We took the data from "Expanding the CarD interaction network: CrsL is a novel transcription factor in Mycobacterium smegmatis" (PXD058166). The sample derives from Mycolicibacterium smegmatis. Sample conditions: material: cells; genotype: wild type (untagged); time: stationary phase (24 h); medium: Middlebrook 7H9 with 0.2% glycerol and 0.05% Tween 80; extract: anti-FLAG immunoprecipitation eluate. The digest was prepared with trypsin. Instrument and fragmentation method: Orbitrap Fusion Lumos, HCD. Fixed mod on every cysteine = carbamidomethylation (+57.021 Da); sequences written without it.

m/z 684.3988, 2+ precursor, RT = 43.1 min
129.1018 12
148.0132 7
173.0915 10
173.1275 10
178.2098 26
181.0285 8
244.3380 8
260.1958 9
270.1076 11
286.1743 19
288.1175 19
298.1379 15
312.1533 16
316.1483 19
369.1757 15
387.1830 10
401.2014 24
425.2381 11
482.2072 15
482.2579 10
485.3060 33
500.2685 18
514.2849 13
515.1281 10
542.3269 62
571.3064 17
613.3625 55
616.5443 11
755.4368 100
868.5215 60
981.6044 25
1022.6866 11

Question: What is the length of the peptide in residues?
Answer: 14 amino acid residues.

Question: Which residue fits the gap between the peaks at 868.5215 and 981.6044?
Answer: Difference 113.0829, in line with leucine or isoleucine (L/I) (residue mass 113.0841).

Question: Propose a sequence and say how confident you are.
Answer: VDTALLAAAGPQLK
Certainty: 99%

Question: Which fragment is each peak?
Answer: 129.1018 = y1-18, 173.0915 = internal TA, 260.1958 = y2, 270.1076 = internal DTA-18, 286.1743 = internal TAL, 288.1175 = internal DTA, 298.1379 = b3-18, 316.1483 = b3, 369.1757 = b4-18, 387.1830 = b4, 401.2014 = internal DTAL, 482.2579 = b5-18, 485.3060 = y4, 500.2685 = b5, 542.3269 = y5, 868.5215 = y9, 981.6044 = y10

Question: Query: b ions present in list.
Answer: b3, b4 and b5.

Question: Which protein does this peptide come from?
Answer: D-isomer specific 2-hydroxyacid dehydrogenase NAD-binding protein (MSMEI_2469, I7G083), residues 55 to 68.